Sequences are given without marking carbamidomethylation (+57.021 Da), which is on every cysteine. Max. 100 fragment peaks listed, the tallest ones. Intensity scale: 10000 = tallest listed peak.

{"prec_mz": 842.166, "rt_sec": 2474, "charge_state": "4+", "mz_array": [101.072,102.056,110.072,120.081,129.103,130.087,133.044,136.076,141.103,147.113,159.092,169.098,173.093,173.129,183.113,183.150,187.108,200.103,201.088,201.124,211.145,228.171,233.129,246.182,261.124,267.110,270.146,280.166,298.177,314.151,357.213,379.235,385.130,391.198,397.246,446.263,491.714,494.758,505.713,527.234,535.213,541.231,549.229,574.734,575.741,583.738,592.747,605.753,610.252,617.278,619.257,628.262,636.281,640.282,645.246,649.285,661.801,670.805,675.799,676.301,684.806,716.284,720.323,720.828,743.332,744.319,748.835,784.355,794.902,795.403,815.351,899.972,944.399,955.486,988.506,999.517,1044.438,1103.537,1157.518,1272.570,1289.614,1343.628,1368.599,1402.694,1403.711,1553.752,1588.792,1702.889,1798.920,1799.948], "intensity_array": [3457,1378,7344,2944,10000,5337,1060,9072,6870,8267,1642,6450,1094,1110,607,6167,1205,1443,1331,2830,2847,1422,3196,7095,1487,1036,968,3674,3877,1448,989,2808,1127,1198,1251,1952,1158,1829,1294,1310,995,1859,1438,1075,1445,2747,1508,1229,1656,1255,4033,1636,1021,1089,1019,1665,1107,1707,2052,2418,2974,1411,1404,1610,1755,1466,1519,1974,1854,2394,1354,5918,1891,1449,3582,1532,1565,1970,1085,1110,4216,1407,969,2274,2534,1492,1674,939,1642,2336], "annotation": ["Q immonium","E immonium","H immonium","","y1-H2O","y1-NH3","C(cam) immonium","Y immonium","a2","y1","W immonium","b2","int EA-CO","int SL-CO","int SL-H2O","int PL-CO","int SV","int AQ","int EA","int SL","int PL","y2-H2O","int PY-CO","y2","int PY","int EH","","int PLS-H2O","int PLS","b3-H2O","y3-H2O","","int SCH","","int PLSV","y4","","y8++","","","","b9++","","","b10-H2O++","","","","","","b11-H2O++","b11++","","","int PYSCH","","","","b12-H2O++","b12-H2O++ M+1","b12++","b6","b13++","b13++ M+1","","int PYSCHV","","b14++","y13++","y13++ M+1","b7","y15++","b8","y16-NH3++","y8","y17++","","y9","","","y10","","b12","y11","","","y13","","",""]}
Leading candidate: APYSCHVEHSSLAQPLSVLWDERQEAEVK
Conf.: 99%
Not ruled out: nothing close
Molecular formula: C147H225N41O48S
Calculated mass: 3364.6146 Da
Backbone bonds with an ion: 17 of 28
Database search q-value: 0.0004
Protein match: Zinc-alpha-2-glycoprotein (AZGP1, A0A3Q2I8Y6)
Residues the ladder does not order: A1-P2, Y3-H6, P15-L16, S17-V18, E22-E25, A26-E27

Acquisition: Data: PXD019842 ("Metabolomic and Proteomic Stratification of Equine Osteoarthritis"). Species sampled: Equus caballus. Experimental condition: material: synovial fluid; extract: native (no depletion). Proteolysis: trypsin. Instrument of acquisition: Q Exactive.